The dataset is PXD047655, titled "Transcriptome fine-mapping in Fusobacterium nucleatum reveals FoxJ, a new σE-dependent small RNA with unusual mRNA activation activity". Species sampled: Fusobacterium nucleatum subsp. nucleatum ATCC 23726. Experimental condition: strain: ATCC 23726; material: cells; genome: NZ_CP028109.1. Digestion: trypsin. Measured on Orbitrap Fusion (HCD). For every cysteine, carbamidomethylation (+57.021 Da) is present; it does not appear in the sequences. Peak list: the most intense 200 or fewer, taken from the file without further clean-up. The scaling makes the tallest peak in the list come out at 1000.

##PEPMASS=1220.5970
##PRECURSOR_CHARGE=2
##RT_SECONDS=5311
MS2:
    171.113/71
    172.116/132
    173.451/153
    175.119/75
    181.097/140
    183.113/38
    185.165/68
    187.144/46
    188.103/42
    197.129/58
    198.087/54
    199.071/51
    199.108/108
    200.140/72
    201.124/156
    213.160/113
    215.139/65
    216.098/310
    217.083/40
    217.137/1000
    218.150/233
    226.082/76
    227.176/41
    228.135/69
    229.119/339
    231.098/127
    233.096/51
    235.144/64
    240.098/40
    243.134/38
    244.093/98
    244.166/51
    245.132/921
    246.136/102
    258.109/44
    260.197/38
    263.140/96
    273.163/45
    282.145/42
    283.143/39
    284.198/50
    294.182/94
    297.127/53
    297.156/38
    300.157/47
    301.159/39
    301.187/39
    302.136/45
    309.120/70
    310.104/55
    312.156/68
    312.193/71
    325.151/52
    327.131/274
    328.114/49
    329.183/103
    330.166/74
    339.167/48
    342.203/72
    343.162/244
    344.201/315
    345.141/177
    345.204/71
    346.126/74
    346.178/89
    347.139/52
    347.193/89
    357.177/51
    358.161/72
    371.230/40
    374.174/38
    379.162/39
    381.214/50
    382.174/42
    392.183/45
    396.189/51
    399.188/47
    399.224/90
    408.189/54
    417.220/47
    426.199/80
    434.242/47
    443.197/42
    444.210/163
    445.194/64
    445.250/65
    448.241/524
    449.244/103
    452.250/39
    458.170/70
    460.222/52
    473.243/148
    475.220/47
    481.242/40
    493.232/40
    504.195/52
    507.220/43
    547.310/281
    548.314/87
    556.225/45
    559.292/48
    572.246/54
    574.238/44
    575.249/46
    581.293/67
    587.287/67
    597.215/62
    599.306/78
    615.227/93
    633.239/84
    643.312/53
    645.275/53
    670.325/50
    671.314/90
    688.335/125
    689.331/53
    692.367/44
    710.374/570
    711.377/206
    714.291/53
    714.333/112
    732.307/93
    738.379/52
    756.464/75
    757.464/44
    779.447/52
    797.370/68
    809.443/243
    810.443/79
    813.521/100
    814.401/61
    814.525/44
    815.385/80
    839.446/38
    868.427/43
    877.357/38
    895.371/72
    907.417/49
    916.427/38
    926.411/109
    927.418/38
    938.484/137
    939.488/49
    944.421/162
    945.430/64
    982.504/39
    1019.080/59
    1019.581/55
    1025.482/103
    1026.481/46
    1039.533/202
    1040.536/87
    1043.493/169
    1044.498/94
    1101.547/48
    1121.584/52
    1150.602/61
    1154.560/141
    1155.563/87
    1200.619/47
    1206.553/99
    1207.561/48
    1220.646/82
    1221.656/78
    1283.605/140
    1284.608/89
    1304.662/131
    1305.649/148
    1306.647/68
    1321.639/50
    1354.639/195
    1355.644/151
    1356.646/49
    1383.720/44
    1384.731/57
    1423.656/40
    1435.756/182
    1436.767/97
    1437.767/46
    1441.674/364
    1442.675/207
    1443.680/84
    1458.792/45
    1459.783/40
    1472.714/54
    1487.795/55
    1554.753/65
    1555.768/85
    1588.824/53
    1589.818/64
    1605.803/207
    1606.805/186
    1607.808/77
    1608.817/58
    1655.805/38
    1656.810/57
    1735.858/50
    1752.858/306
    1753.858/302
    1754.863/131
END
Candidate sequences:
1) MIVENTPTLSAEDTEVYVTEAK - 0.99
PTMs: none
Chemical formula: C105H170N24O40S
Monoisotopic mass: 2439.1727 Da
Error: +2.8 ppm
Explained intensity: 63%
Organism: Fusobacterium nucleatum
Order not fixed by the main ion series: M1-I2, A21-K22
Marked peaks: 217.14 is a2 | 245.13 is b2 | 710.37 is y6 | 448.24 is y4 | 1441.67 is y13 | 229.12 is internal VE | 344.20 is b3 | 216.10 is internal NT | 1752.86 is y16 | 1753.86 is y16 13C | 547.31 is y5 | 327.13 is internal ENT-H2O | 343.16 is internal VEN | 809.44 is y7 | 218.15 is y2 | 1442.68 is y13 13C | 711.38 is y6 13C | 1039.53 is y9 | 1354.64 is y12 | 345.14 is internal ENT | 444.21 is internal VENT | 201.12 is y2-NH3 | 1355.64 is y12 13C | 473.24 is b4 | 1154.56 is y10 | 181.10 is internal TP-H2O | 1283.61 is y11 | 938.48 is y8 | 1754.86 is y16 13C2 | 231.10 is internal TE | 688.34 is b6 | 213.16 is internal IV | 199.11 is internal TP | 329.18 is y3-H2O | 449.24 is y4 13C | 246.14 is b2 13C | 244.09 is internal EN | 263.14 is internal VY | 294.18 is internal PTL-H2O | 399.22 is internal PTLS | 671.31 is b6-NH3 | 347.19 is y3 | 1284.61 is y11 13C | 548.31 is y5 13C | 1040.54 is y9 13C | 1155.56 is y10 13C | 1555.77 is y14 13C | 1443.68 is y13 13C2 | 810.44 is y7 13C | 599.31 is internal PTLSAE | 226.08 is internal EN-H2O | 330.17 is y3-NH3 | 346.13 is internal EDT | 200.14 is y2-H2O | 342.20 is internal IVE | 345.20 is b3 13C | 312.19 is internal PTL | 171.11 is internal TP-CO | 185.17 is internal IV-CO | 587.29 is b5 | 1554.75 is y14 | 215.14 is internal TL | 445.25 is a4 | 235.14 is internal VY-CO | 445.19 is internal DTEV | 197.13 is internal TL-H2O | 1656.81 is y15 13C | 198.09 is internal NT-H2O | 325.15 is internal VEN-H2O | 199.07 is internal DT-H2O | 670.33 is b6-H2O | 1356.65 is y12 13C2 | 328.11 is internal EDT-H2O | 939.49 is y8 13C | 559.29 is a5 | 300.16 is internal TPT | 187.14 is internal TL-CO | 302.14 is internal TEA | 392.18 is internal EVY | 692.37 is y6-H2O | 868.43 is b8-H2O | 188.10 is internal NT-CO | 282.15 is internal TPT-H2O | 493.23 is internal TEVY | 217.08 is internal DT | 1423.66 is y13-H2O | 1655.81 is y15 | 374.17 is internal EVY-H2O